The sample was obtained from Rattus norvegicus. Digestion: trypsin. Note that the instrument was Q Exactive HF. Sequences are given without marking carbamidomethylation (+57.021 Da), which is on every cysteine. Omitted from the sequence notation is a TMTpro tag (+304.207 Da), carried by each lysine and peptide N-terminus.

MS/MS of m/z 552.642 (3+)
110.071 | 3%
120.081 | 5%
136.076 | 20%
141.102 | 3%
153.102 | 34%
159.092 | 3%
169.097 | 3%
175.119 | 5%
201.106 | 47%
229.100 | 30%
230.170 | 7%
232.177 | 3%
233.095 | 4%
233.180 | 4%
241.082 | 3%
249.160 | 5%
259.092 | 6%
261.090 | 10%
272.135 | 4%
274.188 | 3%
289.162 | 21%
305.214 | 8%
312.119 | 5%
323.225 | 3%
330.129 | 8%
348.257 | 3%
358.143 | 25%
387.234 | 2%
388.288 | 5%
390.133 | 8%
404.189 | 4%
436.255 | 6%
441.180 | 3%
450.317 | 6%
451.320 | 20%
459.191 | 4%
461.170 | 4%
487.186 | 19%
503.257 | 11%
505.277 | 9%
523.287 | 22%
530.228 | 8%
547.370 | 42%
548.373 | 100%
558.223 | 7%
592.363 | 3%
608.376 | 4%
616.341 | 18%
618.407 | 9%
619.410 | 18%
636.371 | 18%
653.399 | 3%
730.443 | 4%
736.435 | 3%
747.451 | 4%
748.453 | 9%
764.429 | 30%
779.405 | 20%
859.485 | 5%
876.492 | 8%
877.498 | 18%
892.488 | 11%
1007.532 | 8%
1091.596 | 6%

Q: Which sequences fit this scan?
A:
1. MSLQLYLVDNR | 99%

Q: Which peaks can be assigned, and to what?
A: 136.076 = Y immonium, 175.119 = y1, 272.135 = y2-NH3, 289.162 = y2, 305.214 = intact tag, 404.189 = y3, 436.255 = b1, 503.257 = y4, 505.277 = b2-H2O, 523.287 = b2, 608.376 = a3, 616.341 = y5, 636.371 = b3, 736.435 = a4, 764.429 = b4, 779.405 = y6, 892.488 = y7